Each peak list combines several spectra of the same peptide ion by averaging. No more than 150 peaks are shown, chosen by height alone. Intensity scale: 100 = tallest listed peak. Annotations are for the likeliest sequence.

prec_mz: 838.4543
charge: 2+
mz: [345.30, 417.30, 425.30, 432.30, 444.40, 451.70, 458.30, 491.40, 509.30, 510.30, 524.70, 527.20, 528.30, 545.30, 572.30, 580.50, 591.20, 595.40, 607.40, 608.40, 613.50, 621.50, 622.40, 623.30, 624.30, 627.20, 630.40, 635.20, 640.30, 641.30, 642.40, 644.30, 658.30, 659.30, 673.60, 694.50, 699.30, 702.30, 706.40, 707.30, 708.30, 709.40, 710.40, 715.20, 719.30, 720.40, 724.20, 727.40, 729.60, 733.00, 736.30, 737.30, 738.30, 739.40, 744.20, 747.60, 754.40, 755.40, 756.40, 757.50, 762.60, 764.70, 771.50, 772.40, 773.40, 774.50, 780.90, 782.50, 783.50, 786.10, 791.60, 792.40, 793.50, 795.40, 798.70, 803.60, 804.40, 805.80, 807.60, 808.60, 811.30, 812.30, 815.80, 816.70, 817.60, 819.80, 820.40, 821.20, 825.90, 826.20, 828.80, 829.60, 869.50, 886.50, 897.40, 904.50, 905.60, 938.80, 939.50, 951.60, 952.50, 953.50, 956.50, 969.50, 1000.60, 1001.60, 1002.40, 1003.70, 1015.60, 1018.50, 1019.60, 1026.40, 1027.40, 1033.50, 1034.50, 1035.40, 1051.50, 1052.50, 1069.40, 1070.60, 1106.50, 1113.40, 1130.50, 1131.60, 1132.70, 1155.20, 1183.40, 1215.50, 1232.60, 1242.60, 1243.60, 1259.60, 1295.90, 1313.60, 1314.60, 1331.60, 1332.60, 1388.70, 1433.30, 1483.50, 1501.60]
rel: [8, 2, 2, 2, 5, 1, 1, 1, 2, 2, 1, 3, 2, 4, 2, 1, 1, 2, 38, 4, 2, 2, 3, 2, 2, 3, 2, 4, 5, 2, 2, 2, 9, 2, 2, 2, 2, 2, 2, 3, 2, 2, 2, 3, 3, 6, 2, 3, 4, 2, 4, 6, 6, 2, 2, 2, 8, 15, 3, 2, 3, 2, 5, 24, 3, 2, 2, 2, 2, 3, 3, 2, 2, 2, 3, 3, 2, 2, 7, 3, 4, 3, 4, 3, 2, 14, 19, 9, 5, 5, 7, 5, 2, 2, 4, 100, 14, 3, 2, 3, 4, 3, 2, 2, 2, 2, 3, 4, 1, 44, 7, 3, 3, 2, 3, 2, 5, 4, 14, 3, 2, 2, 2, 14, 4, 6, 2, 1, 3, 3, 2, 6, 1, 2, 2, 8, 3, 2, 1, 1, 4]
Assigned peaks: 904.50 = y8; 1018.50 = y9; 607.40 = y5; 772.40 = b7; 755.40 = b7-NH3; 1069.40 = b10; 1131.60 = y10; 905.60 = y8 isotope; 658.30 = b6; 345.30 = y3; 754.40 = b7-H2O; 1331.60 = b12; 1019.60 = y9 isotope; 1259.60 = y11; 720.40 = y6; 1051.50 = b10-H2O; 444.40 = y4; 640.30 = b6-H2O; 608.40 = y5 isotope; 1132.70 = y10 isotope; 545.30 = b5; 773.40 = b7 isotope; 756.40 = b7-NH3 isotope; 1070.60 = b10 isotope; 1232.60 = b11; 1242.60 = y11-NH3; 1332.60 = b12 isotope; 527.20 = b5-H2O; 1314.60 = b12-NH3; 417.30 = b4; 659.30 = b6 isotope; 1313.60 = b12-H2O; 956.50 = b9; 939.50 = b9-NH3; 1243.60 = y11-NH3 isotope
Proposed peptides:
1) LSSEQLNPSIYVGLR (confidence 0.99)
Molecular formula: C74H122N20O24 | Explained intensity: 55% | Protein: Transcobalamin-2 (Tcn2, Q9R0D6) | Taxon: Rattus norvegicus | Residues whose order the peaks leave open: L1-E4, P8-S9, G13-R15

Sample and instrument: The material is from Rattus norvegicus. The experiment used CID for fragmentation. Fragments were measured at unit resolution, so match them within 0.5 m/z.